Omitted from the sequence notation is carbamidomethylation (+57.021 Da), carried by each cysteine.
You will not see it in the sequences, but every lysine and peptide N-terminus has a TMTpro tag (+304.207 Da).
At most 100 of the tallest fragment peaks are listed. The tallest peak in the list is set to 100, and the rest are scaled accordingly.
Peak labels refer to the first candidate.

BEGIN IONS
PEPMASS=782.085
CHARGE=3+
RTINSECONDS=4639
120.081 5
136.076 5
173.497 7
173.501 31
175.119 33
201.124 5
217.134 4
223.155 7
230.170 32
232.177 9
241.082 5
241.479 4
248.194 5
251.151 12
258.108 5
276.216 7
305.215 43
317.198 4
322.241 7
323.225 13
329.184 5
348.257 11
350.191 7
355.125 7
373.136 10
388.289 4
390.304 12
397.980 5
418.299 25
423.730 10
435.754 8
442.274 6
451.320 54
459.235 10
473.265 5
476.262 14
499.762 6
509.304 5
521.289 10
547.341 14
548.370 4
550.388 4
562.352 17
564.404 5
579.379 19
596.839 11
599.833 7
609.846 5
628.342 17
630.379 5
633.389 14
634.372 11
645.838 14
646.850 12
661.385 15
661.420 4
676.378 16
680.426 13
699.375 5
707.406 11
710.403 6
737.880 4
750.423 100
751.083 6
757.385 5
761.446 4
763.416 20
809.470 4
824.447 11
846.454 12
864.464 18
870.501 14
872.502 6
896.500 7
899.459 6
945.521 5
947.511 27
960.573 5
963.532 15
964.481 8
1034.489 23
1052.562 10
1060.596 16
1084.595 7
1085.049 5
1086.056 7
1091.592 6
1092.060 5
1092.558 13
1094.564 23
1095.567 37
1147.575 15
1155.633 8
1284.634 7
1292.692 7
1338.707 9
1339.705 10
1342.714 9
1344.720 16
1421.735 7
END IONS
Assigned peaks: 451.320 (y1 +K), 579.379 (y2 +Q), 680.426 (y3 +T), 809.470 (y4 +E), 896.500 (y5 +S), 521.289 (b2 +SE), 634.372 (b3 +L), 763.416 (b4 +E), 864.464 (b5 +T), 963.532 (b6 +V), 1091.592 (b7 +Q), 562.352 (y2-NH3), 846.454 (b5-H2O), 945.521 (b6-H2O), 305.215 (whole tag)
Sequence: SELETVQEDLSETQK (high)
PTMs: only the fixed ones; Bond coverage: 11 of 14; Source protein: Golgin A3 (Golga3, D3ZLD5); Taxon: Rattus norvegicus; Neutral mass: 2343.233 Da; Residues the ladder does not order: S1-E2, E8-L10
Probably co-isolated: LSGAQADLHIGEGDSIPFGR (3+), giving 175.119 (y1), 476.262 (y4), 633.389 (b4), 676.378 (y6), 761.446 (b5), 947.511 (b7), 1034.489 (y10), 1060.596 (b8), 1147.575 (y11), 1284.634 (y12)

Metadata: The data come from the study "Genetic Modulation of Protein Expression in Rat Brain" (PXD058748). Sample organism: Rattus norvegicus. Recorded for this sample: material: whole brain. Proteins were digested with trypsin. For these measurements the instrument was Orbitrap Fusion and fragmentation was done by HCD.